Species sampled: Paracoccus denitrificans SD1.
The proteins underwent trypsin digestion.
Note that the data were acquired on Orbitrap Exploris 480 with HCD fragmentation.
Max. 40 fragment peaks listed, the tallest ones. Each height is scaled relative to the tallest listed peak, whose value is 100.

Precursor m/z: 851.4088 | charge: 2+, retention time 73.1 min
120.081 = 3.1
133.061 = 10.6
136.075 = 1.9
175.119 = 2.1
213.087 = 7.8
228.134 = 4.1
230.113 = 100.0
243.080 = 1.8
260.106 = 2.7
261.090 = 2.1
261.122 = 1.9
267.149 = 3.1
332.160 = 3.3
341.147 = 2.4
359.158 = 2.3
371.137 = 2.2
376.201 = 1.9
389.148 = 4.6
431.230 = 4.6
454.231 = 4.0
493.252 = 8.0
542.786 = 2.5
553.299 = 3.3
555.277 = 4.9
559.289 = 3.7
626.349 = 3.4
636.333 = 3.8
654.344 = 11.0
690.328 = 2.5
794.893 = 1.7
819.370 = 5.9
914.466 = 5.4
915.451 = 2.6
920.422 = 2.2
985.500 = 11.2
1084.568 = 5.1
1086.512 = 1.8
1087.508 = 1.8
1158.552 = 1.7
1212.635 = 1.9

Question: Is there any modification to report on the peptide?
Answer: No modification to report.

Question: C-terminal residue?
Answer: Asparagine (N).

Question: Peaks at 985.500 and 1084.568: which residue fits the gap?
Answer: The spacing of 99.068 matches valine (V), whose residue mass is 99.068.

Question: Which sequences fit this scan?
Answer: TPALGDVPYAVQMEPN, probability 99%

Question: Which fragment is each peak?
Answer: 133.061 y1 | 136.075 Y immonium | 213.087 y2-NH3 | 228.134 VQ internal | 230.113 y2 | 243.080 ME-H2O internal | 260.106 QM internal | 261.090 ME internal | 261.122 PY internal | 332.160 PYA internal | 341.147 y3-H2O | 359.158 y3 | 371.137 QME-H2O internal | 389.148 QME internal | 431.230 VPYA internal | 454.231 PALGD internal | 553.299 PALGDV internal | 555.277 b6 | 559.289 PYAVQ internal | 626.349 a7 | 636.333 b7-H2O | 654.344 b7 | 690.328 PYAVQM internal | 914.466 b9 | 985.500 b10 | 1084.568 b11 | 1212.635 b12

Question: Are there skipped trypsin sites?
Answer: There are none.

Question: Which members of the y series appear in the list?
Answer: y1, y2 and y3.

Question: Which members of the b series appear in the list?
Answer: b6, b7, b9, b10, b11 and b12.